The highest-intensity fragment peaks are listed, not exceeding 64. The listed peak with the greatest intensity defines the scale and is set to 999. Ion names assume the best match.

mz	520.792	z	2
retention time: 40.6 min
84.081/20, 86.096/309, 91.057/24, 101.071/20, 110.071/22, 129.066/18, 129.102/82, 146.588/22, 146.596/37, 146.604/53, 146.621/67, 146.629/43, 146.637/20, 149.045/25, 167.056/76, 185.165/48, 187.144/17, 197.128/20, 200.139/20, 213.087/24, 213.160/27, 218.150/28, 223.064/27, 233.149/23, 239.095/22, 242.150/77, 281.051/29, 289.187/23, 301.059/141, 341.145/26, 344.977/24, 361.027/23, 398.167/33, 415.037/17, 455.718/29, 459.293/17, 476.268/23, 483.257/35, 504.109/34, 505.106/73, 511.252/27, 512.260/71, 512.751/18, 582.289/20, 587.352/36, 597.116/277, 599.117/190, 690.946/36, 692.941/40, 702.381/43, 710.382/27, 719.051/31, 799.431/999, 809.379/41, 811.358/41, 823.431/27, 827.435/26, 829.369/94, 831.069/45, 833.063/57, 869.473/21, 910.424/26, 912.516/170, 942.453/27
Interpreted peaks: 84.081 is immonium K-NH3, 86.096 is immonium L/I, 101.071 is a2, 129.066 is b2, 200.139 is y2-H2O, 213.087 is PD internal, 218.150 is y2, 242.150 is b3, 289.187 is y3, 341.145 is PDQ internal, 398.167 is PDQG internal, 459.293 is y5, 476.268 is b10²⁺, 511.252 is PDQGI internal, 582.289 is b6, 587.352 is y6, 702.381 is y7, 799.431 is y8, 823.431 is b9, 912.516 is y9
Leading candidate: GALPDQGIAKA
Certainty: 99%
PTMs: none; Matched intensity: 48%; Source protein: Immunoglobulin-binding protein 1 (IGBP1, P78318); Species: Homo sapiens; Neutral mass: 1039.569 Da; Residues whose order the peaks leave open: G1-A2, G7-I8

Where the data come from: The sample was obtained from Homo sapiens. The peptides under study were measured in the absence of a protease digestion step. Spectra were acquired on Orbitrap Fusion.